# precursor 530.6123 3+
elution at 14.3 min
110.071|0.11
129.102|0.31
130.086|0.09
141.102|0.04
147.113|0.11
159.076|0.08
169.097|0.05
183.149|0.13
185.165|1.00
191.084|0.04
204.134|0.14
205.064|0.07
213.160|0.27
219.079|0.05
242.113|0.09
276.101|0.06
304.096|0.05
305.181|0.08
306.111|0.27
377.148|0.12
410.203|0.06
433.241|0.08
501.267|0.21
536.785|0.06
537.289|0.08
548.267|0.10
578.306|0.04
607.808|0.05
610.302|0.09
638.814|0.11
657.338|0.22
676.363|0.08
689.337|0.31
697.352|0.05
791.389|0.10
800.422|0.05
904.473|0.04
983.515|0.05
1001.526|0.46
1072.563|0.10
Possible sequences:
- LVTGM(+15.99)APIDKDQTGK | 99%
Mods: oxidation on M5
Theoretical neutral mass: 1588.8131 Da
Precursor mass error: +1.3 ppm
Matched intensity: 90%
Cleavages seen: 13 of 14
Protein: ABC transporter, substrate-binding protein, family 5 (RIL182_03276, C7G7D7)
Protein's organism: Roseburia intestinalis
Stretches of unproven order: L1-V2
Ions assigned: 129.102: y1-H2O, 130.086: y1-NH3, 141.102: internal AP-CO, 147.113: y1, 159.076: internal TG, 169.097: internal AP, 185.165: a2, 191.084: internal M(+15.99)A-CO, 204.134: y2, 205.064: internal GM(+15.99), 213.160: b2, 219.079: internal M(+15.99)A, 276.101: internal GM(+15.99)A, 305.181: y3, 306.111: internal TGM(+15.99), 377.148: internal TGM(+15.99)A, 433.241: y4, 501.267: y9 2+, 536.785: y10 2+, 537.289: y10 2+ iso1, 548.267: y5, 578.306: y11-CH4SO 2+, 610.302: y11 2+, 638.814: y12 2+, 657.338: y13-CH4SO 2+, 676.363: y6, 689.337: y13 2+, 697.352: internal PIDKDQ, 791.389: y7, 904.473: y8, 983.515: y9-H2O, 1001.526: y9, 1072.563: y10

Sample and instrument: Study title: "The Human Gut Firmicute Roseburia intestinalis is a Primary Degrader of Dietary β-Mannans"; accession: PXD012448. The sample was sourced from Roseburia intestinalis L1-82. Mid-exponential cultures; bead-beating lysis, TCA precipitation, SDS-PAGE cut into five slices, in-gel tryptic digestion, C18 ZipTip desalting; nanoLC-MS/MS on Q Exactive; MaxQuant label-free quantification. Sample conditions: strain: L1-82; genome: PRJNA30005; medium: YCFA with 0.5% acetylated galactoglucomannan; time: mid-exponential phase. The protease here was trypsin. Data were collected with HCD fragmentation on Q Exactive.